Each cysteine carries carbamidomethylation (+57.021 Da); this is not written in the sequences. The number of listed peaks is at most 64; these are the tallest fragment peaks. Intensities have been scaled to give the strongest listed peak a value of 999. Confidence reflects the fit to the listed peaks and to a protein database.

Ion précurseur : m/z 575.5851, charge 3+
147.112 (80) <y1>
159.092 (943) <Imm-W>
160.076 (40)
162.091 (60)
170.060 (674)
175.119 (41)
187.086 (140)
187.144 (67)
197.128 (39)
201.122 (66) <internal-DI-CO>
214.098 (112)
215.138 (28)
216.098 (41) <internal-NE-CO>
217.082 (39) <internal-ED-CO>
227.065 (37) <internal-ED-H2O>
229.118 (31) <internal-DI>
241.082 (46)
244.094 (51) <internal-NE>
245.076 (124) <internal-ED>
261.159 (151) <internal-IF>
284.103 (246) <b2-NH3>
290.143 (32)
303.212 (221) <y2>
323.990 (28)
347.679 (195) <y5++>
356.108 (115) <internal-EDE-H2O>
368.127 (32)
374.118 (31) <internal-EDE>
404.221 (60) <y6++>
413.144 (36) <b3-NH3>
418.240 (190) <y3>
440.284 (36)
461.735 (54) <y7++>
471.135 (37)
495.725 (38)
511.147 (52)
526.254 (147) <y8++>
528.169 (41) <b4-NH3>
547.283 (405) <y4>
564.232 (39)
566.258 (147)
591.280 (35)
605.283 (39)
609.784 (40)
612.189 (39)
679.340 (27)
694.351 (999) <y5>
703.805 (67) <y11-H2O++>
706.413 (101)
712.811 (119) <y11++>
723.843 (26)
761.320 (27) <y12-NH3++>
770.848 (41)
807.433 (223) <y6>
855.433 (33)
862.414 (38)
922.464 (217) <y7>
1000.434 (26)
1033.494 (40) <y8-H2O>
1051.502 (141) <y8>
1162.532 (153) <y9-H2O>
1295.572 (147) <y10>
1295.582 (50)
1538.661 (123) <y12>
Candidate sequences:
1. WNEDEEDIFEDRK, 99%
PTMs: none | Theoretical neutral mass: 1723.7326 Da | Error: +0.5 ppm | Intensity explained: 72% | Backbone bonds with an ion: 11 of 12 | From protein: E3 ubiquitin-protein ligase RBBP6 (rbpl-1, O62235) | Residues: 870-882 | Observed mass: 1723.733 Da | Stretches of unproven order: D4-E5

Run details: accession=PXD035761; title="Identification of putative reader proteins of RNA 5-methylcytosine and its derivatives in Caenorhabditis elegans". Source organism: Caenorhabditis elegans. Conditions of this sample: material: whole worm lysate, RNA bait pulldown; time: gravid adult; medium: NGM plates with E. coli HB101. Digest: trypsin. For these measurements the instrument was Q Exactive. Fragment m/z values are singly charged equivalents where a charge could be assigned, and as recorded otherwise.